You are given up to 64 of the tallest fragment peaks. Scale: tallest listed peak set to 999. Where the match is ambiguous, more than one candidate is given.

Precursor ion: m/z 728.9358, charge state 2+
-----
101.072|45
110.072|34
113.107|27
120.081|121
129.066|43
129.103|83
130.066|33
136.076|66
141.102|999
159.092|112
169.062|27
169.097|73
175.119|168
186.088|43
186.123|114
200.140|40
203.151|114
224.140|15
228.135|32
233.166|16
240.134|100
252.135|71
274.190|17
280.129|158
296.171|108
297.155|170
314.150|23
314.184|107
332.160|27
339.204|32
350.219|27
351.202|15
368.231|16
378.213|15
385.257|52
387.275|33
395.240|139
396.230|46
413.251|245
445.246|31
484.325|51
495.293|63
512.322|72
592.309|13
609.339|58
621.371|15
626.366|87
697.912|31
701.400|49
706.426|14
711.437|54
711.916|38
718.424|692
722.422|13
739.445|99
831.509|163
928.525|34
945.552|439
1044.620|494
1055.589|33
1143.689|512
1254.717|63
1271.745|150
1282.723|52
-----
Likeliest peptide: GQKVVQIVRHHR 0.80; alternatively GQKVVQVIRHHR 0.10
The order of two neighbouring residues is in doubt.
Measured neutral mass: 1455.857 Da
Fragment matches, taking the likeliest candidate:
  101.07 immonium Q
  110.07 immonium H
  169.06 b2-NH3
  175.12 y1
  186.09 b2
  296.17 b3-H2O
  297.16 b3-NH3
  314.18 b3
  368.23 b7-H2O++
  385.26 a4
  395.24 b4-H2O
  413.25 b4
  484.33 a5
  495.29 b5-NH3
  512.32 b5
  928.53 y7-NH3
  945.55 y7
  1044.62 y8
  1143.69 y9

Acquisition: Digestion: trypsin. Acquisition: HCD on Q Exactive HF.